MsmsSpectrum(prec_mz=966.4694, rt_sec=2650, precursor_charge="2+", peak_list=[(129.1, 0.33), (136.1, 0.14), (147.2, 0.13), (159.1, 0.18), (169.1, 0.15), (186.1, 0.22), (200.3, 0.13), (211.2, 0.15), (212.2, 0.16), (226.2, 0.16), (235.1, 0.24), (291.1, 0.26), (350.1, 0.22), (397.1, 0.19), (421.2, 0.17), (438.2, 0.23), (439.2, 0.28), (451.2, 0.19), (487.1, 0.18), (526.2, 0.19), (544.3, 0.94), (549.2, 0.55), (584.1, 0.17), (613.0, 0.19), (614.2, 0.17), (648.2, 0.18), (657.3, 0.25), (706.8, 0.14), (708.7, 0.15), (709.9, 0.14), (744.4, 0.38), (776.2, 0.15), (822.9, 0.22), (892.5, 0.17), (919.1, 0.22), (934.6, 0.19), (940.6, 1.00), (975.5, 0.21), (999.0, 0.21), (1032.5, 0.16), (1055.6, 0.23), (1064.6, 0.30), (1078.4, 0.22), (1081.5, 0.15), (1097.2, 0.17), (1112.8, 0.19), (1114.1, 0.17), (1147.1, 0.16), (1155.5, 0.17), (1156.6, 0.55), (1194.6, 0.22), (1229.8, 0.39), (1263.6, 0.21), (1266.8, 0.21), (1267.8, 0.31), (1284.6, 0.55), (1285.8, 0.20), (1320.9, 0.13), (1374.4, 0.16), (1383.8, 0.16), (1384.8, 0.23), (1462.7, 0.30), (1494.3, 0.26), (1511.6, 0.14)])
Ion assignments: 291.1 y_3 +GKS, 487.1 y_5 +PV, 544.3 y_6 +G, 657.3 y_7 +I, 744.4 y_8 +S, 940.6 y_10 +PV, 1055.6 y_11 +D, 1156.6 y_12 +T, 1284.6 y_13 +Q, 1383.8 y_14 +V, 1511.6 y_15 +Q, 235.1 b_2 +M[Oxidation]S, 350.1 b_3 +D, 421.2 b_4 +A, 549.2 b_5 +Q, 648.2 b_6 +V, 776.2 b_7 +Q, 975.5 b_9-NH3, 1285.8 y_13 13C
Peptide matches: {"M[Oxidation]SDAQVQTDPVSIGPVGKS": "99%"}
Modifications: oxidation on M1
Chemical formula: C80H134N22O31S
Share of listed intensity explained: 42%
Cleavages seen: 13 of 18
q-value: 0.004
Observed mass: 1930.924 Da
Termini: one end was not made by the enzyme
Stretches of unproven order: M1-S2, P10-V11, P15-V16, G17-S19

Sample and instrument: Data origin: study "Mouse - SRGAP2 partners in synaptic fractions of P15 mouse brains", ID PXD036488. organism=Mus musculus. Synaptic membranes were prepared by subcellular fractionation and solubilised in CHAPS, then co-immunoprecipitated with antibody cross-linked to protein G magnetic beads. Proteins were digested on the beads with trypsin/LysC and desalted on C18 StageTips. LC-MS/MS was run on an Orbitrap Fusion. Experimental condition: strain: Swiss; material: brain synaptic membrane fraction; time: postnatal day 15; extract: co-immunoprecipitation, on-bead tryptic digest. Protease used: trypsin. Measured on Orbitrap Fusion (HCD). Fragment m/z values are accurate only to about 0.5.